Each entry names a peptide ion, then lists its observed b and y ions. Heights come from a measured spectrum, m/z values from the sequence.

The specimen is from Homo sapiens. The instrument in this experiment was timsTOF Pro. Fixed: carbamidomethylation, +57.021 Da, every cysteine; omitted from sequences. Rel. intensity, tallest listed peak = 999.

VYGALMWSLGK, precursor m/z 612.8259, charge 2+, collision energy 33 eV
317.2183 418 y3+
320.1605 370 b3+
404.2504 382 y4+
590.3297 638 y5+
721.3702 386 y6+
834.4542 227 y7+
905.4913 390 y8+
962.5128 999 y9+
1125.5762 268 y10+

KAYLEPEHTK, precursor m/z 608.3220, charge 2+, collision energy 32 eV
476.2867 897 b4+
514.2620 999 y4+
605.3293 703 b5+
611.3148 370 y5+
702.3821 629 b6+
740.3574 407 y6+
853.4414 675 y7+
968.4836 768 b8+
1016.5048 694 y8+
1087.5419 453 y9+

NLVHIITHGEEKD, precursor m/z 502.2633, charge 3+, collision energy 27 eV
228.1343 448 b2+
289.1765 999 b5++
327.2027 385 b3+
391.1823 559 y3+
408.1801 396 y7++
464.2616 416 b4+
520.2249 285 y4+
521.2642 563 y9++
557.8038 464 b10++
577.2464 242 y5+
577.3456 824 b5+
589.7936 817 y10++
622.3251 297 b11++
639.3279 353 y11++
690.4297 309 b6+
714.3053 468 y6+
791.4774 178 b7+
815.3530 456 y7+
928.4371 630 y8+
1041.5211 186 y9+

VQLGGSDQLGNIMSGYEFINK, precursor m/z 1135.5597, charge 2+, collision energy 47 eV
261.1557 570 y2+
398.2398 999 b4+
521.3082 451 y4+
650.3508 638 y5+
657.3203 610 b7+
870.4356 316 y7+
898.4629 570 b9+
957.4677 395 y8+
1088.5081 56 y9+
1182.6113 130 b12+
1201.5922 327 y10+
1315.6351 322 y11+
1372.6566 316 y12+

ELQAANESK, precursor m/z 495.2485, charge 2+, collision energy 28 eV
234.1448 999 y2+
477.2303 613 y4+
513.2667 366 b5+
548.2675 440 y5+
619.3046 526 y6+
627.3097 280 b6+
747.3632 293 y7+
860.4472 480 y8+

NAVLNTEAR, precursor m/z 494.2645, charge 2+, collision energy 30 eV
246.1561 139 y2+
285.1557 181 b3+
375.1987 181 y3+
476.2463 158 y4+
590.2892 299 y5+
613.3304 103 b6+
703.3734 999 y6+
802.4418 218 y7+
813.4101 152 b8+
873.4789 179 y8+

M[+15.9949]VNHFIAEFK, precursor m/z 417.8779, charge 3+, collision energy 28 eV
294.1812 490 y2+
361.1540 556 b3+
423.2238 661 y3+
494.2609 999 y4+
498.2129 324 b4+
553.2604 681 b9++
607.3450 854 y5+
754.4134 536 y6+